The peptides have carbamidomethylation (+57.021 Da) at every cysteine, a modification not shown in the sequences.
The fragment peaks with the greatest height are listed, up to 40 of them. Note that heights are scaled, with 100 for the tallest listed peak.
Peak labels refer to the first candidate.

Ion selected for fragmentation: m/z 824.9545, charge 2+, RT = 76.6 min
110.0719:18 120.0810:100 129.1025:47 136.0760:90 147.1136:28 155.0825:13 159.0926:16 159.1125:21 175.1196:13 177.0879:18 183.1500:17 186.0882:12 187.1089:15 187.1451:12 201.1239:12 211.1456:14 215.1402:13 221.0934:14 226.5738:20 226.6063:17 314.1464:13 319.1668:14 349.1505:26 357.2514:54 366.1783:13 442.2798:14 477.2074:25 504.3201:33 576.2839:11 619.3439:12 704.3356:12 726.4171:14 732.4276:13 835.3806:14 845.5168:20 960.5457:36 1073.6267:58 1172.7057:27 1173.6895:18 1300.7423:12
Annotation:
147.1136  y1 +K
357.2514  y3 +PI
504.3201  y4 +F
619.3439  y5 +D
732.4276  y6 +L
845.5168  y7 +I
960.5457  y8 +D
1073.6267  y9 +I
1172.7057  y10 +V
1300.7423  y11 +Q
221.0934  b2 +YG
349.1505  b3 +Q
477.2074  b4 +Q
576.2839  b5 +V
129.1025  y1-H2O
183.1500  internal PI-CO
186.0882  internal GQ
211.1456  internal PI
314.1464  internal GQQ
120.0810  Imm-F
136.0760  Imm-Y
Interpretation: YGQQVIDILDFPIK
Certainty: 99%
PTMs: none | Elemental formula: C78H121N17O22 | Monoisotopic mass: 1647.8872 Da | Cleavages seen: 11 of 13

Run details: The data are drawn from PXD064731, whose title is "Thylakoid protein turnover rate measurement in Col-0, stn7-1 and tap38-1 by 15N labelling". Material from Arabidopsis thaliana was analysed. Recorded for this sample: strain: Col-0; genotype: wild type; treatment: 15N metabolic labelling. Protein digestion was performed with trypsin. Fragmentation was carried out by HCD, with Orbitrap Exploris 240 as the instrument.